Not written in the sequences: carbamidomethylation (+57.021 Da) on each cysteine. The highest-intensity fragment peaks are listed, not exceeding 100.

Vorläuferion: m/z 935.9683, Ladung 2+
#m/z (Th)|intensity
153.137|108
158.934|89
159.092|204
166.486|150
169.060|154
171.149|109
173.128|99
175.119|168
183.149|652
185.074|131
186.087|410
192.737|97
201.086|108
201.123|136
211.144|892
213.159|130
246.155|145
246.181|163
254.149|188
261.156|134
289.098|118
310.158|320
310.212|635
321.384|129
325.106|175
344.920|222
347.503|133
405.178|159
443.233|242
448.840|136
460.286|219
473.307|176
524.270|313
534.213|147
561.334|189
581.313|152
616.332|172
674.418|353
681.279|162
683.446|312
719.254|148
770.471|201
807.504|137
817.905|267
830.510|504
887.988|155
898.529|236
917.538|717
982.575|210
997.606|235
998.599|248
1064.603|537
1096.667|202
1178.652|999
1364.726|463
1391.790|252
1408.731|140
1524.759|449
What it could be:
- FAQCWNFSGVLTTIAR [99%]
Modified residues: only the fixed ones | Chemical formula: C85H127N23O23S | Mass error: +1.3 ppm | Intensity explained: 36% | Bonds covered: 11 of 15 | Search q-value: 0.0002 | Order not fixed by the main ion series: F1-Q3, G9-V10, T13-I14
Fragment ions: y1 at 175.12, y2 at 246.16, y4 at 460.29, y5 at 561.33, y6 at 674.42, y8 at 830.51, y9 at 917.54, y10 at 1064.60, y11 at 1178.65, y12 at 1364.73, y13 at 1524.76, y11-NH3^2+ at 581.31, y14-H2O^2+ at 817.91, W immonium at 159.09

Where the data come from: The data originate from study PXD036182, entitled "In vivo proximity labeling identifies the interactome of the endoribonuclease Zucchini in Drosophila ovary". Material from Drosophila melanogaster was analysed. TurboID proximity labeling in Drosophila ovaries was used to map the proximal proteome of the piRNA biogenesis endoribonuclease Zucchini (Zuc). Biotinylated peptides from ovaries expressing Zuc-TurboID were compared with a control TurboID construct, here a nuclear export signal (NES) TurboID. Protease for the digest: trypsin. Run on Orbitrap Eclipse, fragmented with HCD.